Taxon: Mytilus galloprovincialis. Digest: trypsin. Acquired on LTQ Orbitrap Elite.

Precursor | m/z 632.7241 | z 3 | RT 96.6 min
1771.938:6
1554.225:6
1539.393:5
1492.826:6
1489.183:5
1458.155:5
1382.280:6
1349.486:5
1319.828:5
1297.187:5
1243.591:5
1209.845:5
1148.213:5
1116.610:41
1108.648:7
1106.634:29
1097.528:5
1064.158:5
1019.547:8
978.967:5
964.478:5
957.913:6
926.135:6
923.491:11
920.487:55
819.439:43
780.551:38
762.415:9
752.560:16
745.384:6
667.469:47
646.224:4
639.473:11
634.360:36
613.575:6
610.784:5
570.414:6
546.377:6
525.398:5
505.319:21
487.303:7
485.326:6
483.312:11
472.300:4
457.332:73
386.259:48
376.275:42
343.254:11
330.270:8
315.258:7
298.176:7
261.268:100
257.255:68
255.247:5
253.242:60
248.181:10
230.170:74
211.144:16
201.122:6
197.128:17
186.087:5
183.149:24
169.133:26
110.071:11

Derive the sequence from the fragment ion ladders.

Precursor neutral mass is 1895.150 Da (m/z 632.7241, charge state 3+).

y ladder from the C-terminus, baseline water + proton = 19.018:
y1 376.275: +357.257 = K(+229.16)
y2 505.319: +129.044 = E
y3 634.360: +129.041 = E
y4 762.415: +128.055 = Q
y5 819.439: +57.024 = G
y6 920.487: +101.048 = T
y7 1019.547: +99.060 = V
y8 1116.610: +97.063 = P
Taking the last y ion from MH+ leaves 779.55 = a gap of unknown composition

b series (read from the N-terminus; start 1.007, a proton):
b2 457.332: +456.325 = maybe K(+229.16) + V; order not shown
b4 667.469: +210.137 = maybe L/I + P; order not shown
b5 780.551: +113.082 = L/I

That gives [456.325 Da][210.137 Da]LPVTGQEEK[+229.1629]; these steps do not settle the rest. Each L may be isoleucine.

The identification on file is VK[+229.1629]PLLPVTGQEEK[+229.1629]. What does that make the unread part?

The gap of 456.325 is VK[+229.1629], calculated 456.326.
The gap of 210.137 is PL, calculated 210.137.
Total: 1895.150 Da calculated, 1895.150 Da from the precursor.

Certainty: 99%
Labelled peaks: y1 (376.275), y2 (505.319), y3 (634.360), y4 (762.415), y5 (819.439), y6 (920.487), y7 (1019.547), y8 (1116.610), b2 (457.332), b4 (667.469), b5 (780.551), y2-H2O (487.303), y4-NH3 (745.384), a4 (639.473), a5 (752.560), internal PVT (298.176), tag ion (230.170)